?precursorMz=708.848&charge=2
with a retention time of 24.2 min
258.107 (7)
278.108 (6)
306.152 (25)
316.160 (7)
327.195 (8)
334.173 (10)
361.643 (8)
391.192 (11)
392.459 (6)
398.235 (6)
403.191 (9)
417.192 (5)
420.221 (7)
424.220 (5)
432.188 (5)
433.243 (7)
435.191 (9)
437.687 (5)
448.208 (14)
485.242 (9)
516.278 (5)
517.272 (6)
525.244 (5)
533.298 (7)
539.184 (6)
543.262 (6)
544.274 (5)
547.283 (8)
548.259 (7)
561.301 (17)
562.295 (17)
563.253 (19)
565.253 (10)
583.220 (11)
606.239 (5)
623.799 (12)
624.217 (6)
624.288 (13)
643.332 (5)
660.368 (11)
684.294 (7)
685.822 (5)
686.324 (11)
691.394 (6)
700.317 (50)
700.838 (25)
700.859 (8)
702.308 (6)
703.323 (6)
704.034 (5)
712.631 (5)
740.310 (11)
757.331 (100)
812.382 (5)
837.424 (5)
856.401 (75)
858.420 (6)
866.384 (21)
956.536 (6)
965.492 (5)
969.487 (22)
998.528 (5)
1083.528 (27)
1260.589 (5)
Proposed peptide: GLYNLVGHQEMR
Certainty: 0.99
Modifications: none
Formula: C61H97N19O18S
Theoretical neutral mass: 1415.6980 Da
Explained intensity: 60%
Bond coverage: 9 of 11
Order not fixed by the main ion series: G1-L2, M11-R12
Peak labels: [(757.331, "y6"), (856.401, "y7"), (700.317, "y5"), (1083.528, "y9"), (306.152, "y2"), (969.487, "y8"), (563.253, "y4"), (561.301, "b5"), (448.208, "b4"), (623.799, "y10++"), (660.368, "b6"), (391.192, "internal LYN"), (740.310, "y6-NH3"), (334.173, "b3"), (485.242, "y8++"), (435.191, "y3"), (316.160, "b3-H2O"), (420.221, "a4"), (258.107, "internal QE"), (837.424, "b8-NH3"), (544.274, "b5-NH3"), (643.332, "b6-NH3"), (417.192, "y3-H2O")]

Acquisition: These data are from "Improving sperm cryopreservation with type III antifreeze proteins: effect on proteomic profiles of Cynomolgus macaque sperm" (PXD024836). Washed sperm were sonicated in lysis buffer, and protein was quantified by BCA and digested with trypsin. Peptides were separated on a 25 cm C18 column with a nanoElute UHPLC and analysed label-free on a timsTOF Pro in PASEF mode. Conditions of this sample: organism: Macaca fascicularis; material: sperm. Peptides were generated by digestion with trypsin. The peptides were measured on timsTOF Pro.